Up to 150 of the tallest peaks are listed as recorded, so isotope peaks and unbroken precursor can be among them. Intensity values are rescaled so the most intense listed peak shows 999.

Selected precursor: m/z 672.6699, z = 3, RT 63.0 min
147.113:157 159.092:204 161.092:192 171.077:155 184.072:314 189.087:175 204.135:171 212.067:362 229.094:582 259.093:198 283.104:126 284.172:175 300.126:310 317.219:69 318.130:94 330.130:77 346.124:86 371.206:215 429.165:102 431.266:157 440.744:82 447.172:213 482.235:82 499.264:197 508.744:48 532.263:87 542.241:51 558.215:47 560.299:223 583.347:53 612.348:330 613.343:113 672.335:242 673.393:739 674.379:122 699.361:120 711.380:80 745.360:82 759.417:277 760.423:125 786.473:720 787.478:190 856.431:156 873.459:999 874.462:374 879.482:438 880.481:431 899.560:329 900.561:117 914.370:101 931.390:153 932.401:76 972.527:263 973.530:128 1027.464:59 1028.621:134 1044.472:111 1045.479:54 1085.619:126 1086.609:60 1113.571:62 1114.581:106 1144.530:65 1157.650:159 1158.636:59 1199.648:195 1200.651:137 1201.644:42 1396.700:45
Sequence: NNAEEMKNLVNFLQSHK
Estimated confidence: 0.99
Mods: none | Formula: C86H138N26O28S | Mass error: -0.8 ppm | Intensity explained: 48% | Cleavages seen: 14 of 16 | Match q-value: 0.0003 | From protein: Merozoite surface protein 9 (MSP9, Q8I5D2) | Residues: 109-125 | Taxon: Plasmodium falciparum | Measured neutral mass: 2014.988 Da
Peak annotations: 873.459 y7, 229.094 b2, 874.462 y7 13C, 212.067 b2-NH3, 612.348 y5, 300.126 b3, 759.417 y6, 972.527 y8, 371.206 y3, 259.093 int EE, 499.264 y4, 1199.648 y10, 284.172 y2, 147.113 y1, 856.431 y7-NH3, 931.390 b8, 1200.651 y10 13C, 973.530 y8 13C, 1085.619 y9, 283.104 b3-NH3, 760.423 y6 13C, 1044.472 b9, 429.165 b4, 914.370 b8-NH3, 482.235 y4-NH3, 330.130 int AEE, 932.401 b8 13C, 1027.464 b9-NH3, 1045.479 b9 13C, 558.215 b5, 1201.644 y10 13C2
Probably mixed in: TSEEILLENIGK, charge 2, m/z 673.36; its peaks: 189.087 b2, 204.135 y2, 317.219 y3, 318.130 b3, 447.172 b4, 673.393 y6, 786.473 y7, 899.560 y8, 1157.650 y10

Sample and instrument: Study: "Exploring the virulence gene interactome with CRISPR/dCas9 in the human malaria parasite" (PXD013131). Organism(s): Plasmodium falciparum 3D7. Recorded for this sample: strain: 3D7. Proteins were subjected to digestion with trypsin. Data were collected with HCD fragmentation on Q Exactive HF-X.